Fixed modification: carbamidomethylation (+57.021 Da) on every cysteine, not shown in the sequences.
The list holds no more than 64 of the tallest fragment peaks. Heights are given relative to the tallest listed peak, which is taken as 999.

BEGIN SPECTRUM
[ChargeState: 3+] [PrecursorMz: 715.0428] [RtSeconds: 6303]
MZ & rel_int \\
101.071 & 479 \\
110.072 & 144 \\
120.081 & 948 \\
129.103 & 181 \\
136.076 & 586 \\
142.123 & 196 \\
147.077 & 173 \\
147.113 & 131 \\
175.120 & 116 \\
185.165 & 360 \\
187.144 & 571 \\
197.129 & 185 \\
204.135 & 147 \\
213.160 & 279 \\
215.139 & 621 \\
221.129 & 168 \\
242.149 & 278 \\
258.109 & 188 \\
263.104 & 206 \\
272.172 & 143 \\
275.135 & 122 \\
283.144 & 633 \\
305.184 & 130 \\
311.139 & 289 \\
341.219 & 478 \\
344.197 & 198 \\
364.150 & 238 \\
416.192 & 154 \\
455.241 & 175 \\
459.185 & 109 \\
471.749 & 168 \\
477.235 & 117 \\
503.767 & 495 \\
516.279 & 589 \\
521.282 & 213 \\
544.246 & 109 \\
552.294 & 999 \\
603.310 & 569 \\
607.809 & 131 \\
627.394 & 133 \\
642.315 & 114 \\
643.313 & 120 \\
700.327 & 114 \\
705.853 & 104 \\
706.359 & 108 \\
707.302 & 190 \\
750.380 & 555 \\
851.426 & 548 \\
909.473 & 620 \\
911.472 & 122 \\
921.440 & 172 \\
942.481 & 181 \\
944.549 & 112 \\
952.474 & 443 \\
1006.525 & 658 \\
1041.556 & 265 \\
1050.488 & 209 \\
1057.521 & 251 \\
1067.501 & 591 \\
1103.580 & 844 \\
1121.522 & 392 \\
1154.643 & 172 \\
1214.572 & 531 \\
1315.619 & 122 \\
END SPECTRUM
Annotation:
- 175.120: y1 +R
- 642.315: y5
- 909.473: y8 +PGL
- 455.241: y8^2
- 1006.525: y9 +P
- 503.767: y9^2
- 1103.580: y10 +P
- 552.294: y10^2
- 213.160: b2 +VL
- 341.219: b3 +Q
- 607.809: y11-NH3^2
- 185.165: a2
- 101.071: Imm-Q
- 110.072: Imm-H
Sequence: VLQLQGSGEQPPPGLGCHIR
Match confidence: fairly high
PTMs: only the fixed ones
Elemental formula: C92H151N29O28S
Monoisotopic mass: 2142.1004 Da
Error: +2.9 ppm
Explained intensity: 30%
Protein match: Lipase maturation factor (LMF1, A0A8V0Z6Q0)
Protein positions: 284-303
Apparently also in the isolation window: LTFDTTFSPNTGK (2+), giving y1 147.113, y2 204.135, b2 215.139, y3 305.184, b4 477.235, y5 516.279, y6 603.310, y7 750.380, y8 851.426, y9 952.474, y10 1067.501, y11 1214.572, y12 1315.619

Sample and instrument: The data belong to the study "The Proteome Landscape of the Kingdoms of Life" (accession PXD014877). The sample: organism: Gallus gallus; fraction: high-pH fraction 7. enzyme=trypsin. MS/MS on Q Exactive, fragmentation by HCD.